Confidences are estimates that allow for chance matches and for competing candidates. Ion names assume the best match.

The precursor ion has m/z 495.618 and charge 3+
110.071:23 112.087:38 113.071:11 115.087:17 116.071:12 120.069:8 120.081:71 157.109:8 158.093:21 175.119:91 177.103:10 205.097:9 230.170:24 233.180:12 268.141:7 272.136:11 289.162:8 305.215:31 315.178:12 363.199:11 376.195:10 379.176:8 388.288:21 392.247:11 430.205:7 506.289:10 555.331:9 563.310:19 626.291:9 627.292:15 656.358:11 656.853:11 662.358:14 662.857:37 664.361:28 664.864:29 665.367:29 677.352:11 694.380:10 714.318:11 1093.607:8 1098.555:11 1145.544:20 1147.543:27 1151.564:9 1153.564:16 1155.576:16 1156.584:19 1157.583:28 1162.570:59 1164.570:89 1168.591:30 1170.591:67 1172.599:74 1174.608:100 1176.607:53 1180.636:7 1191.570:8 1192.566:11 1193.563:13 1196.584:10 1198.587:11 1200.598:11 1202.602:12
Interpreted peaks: y1 at 175.12, y2 at 289.16, y3 at 376.20, y8 at 1093.61, b1 at 392.25, b3 at 506.29, b4 at 563.31, b5 at 677.35, b6^2+ at 555.33, y1-H2O at 157.11, y1-NH3 at 158.09, y2-NH3 at 272.14, imm(R-NH3) at 112.09, whole tag at 305.22
Proposed peptide: (+304.21)-SGGGNK(+304.21)SNR
How sure: 0.90
Other possibilities: none found
Modified residues: a TMTpro tag on the N-terminus and a TMTpro tag on K6 | Theoretical neutral mass: 1483.8352 Da | Share of listed intensity explained: 20% | Backbone bonds with an ion: 7 of 8 | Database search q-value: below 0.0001 | From protein: Nucleolar RNA helicase 2 (DDX21, Q9NR30) | Residues: 759-767 | Species: Homo sapiens

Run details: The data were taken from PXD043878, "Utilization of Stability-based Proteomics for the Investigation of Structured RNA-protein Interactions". Organism of origin: Homo sapiens. Sample details: strain: LNCaP; material: nuclear lysate. The protein sample was treated with trypsin for digestion. Fragmentation: HCD; instrument: Orbitrap Exploris 480.